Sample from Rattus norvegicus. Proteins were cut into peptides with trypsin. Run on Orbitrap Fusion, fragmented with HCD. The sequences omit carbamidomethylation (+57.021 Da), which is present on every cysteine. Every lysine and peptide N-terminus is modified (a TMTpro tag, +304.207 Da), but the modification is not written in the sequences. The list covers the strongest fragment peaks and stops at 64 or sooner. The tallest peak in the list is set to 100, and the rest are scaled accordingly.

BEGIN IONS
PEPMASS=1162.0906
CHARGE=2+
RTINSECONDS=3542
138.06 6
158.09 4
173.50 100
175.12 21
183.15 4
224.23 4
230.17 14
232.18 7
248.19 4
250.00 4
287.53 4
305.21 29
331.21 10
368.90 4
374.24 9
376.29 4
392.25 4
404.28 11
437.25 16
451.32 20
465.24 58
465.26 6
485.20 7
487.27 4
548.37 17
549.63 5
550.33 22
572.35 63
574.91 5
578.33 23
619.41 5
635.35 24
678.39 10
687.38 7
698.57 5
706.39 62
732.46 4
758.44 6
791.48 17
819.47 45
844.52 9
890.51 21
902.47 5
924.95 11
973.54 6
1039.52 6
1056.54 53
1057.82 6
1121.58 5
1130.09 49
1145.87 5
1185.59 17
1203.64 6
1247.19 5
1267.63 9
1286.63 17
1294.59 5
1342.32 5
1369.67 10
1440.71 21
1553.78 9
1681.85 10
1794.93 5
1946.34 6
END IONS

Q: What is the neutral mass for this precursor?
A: Computed: 2322.167 Da. Method: (m/z − 1.00728) × 2.

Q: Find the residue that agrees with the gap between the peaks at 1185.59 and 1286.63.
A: Delta = 101.04; match: threonine (T) (residue mass 101.05).

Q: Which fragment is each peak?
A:
y1+ 175.12
y3+ 331.21
y5+ 572.35
y6+ 687.38
y9+ 902.47
y11+ 1056.54
y12+ 1185.59
y13+ 1286.63
b1+ 465.24
b2+ 578.33
b3+ 635.35
b4+ 706.39
b5+ 819.47
b6+ 890.51
b9+ 1267.63
y1-NH3+ 158.09
y11-NH3+ 1039.52
y14-CH4SO+ 1369.67
y15-CH4SO+ 1440.71
y16-CH4SO+ 1553.78
y18-CH4SO+ 1681.85
y19-CH4SO+ 1794.93
b7-CH4SO+ 973.54
b9-CH4SO+ 1203.64
a1+ 437.25
a2+ 550.33
a4+ 678.39
a5+ 791.48
parent-CH4SO++ 1130.09
internal PGAGSD 485.20
cleaved tag 305.21

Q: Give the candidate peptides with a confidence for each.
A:
* CIGAIAM[+15.9949]TEPGAGSDLQGVR | high, 99%